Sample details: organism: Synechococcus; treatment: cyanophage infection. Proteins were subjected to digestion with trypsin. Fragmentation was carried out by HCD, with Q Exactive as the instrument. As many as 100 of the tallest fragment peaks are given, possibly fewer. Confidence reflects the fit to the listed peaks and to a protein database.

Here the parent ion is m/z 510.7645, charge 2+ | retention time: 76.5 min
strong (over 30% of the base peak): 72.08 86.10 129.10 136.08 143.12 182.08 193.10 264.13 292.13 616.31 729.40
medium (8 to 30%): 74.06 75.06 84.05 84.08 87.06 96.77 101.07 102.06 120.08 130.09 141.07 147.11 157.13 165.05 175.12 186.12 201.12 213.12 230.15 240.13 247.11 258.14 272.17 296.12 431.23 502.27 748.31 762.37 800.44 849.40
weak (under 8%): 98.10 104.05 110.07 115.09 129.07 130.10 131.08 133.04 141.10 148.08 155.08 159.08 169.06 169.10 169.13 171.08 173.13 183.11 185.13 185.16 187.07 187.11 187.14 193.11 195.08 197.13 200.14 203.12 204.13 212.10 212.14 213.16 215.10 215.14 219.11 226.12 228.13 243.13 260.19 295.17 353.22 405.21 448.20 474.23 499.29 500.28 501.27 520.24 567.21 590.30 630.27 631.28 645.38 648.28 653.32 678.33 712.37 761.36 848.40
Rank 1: [+57.0215]-YALNAANAR (likely)
Neutral mass: 1019.514 Da
Annotation: {"immonium L/I": 86.10, "immonium N": 87.06, "immonium Y": 136.08, "y1": 175.12, "a1": 193.10, "a2": 264.13, "b2": 292.13, "b3": 405.21, "y4": 431.23, "y5": 502.27, "b5": 590.30, "y6": 616.31, "y7-NH3": 712.37, "y7": 729.40, "y8": 800.44}